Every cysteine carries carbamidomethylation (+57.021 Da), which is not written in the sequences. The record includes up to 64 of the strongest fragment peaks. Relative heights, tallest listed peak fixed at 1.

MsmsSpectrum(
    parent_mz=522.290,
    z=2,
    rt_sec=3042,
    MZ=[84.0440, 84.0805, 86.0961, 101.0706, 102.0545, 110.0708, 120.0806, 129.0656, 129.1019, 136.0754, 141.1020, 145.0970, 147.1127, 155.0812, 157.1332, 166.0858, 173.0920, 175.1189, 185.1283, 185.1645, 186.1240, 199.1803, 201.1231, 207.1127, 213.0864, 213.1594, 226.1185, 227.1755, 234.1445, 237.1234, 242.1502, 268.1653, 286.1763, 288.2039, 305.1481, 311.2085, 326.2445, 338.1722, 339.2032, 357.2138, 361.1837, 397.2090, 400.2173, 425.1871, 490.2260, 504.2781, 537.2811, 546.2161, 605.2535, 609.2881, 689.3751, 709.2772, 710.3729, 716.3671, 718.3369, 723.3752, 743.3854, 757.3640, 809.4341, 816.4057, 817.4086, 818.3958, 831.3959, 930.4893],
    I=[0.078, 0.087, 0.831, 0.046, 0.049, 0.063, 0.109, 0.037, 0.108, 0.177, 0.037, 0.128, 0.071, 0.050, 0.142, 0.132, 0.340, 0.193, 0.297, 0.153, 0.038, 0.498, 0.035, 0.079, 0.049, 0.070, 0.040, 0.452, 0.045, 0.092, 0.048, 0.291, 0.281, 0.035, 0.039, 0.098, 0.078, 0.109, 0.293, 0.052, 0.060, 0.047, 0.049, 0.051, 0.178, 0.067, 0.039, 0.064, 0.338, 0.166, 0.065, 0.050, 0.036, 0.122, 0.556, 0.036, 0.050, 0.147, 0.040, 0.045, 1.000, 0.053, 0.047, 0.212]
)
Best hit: ILVIDEADR, 0.35 / LLVLDEADR, 0.30 / IIVLDEADR, 0.30
Observed mass: 1042.565 Da
Labelled peaks (first sequence):
175.12,y1+
361.18,y3+
490.23,y4+
605.25,y5+
718.34,y6+
817.41,y7+
930.49,y8+
227.18,b2+
326.24,b3+
199.18,a2+
185.16,internal LV-CO
213.16,internal LV
84.04,E-H2O immonium
86.10,L/I immonium
102.05,E immonium

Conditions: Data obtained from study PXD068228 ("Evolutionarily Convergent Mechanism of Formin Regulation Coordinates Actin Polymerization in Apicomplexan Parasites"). Biological source: Toxoplasma gondii ME49. The sample: strain: ME49; extract: in-gel tryptic digest. Proteolysis was carried out with trypsin. Data acquired on Orbitrap Eclipse.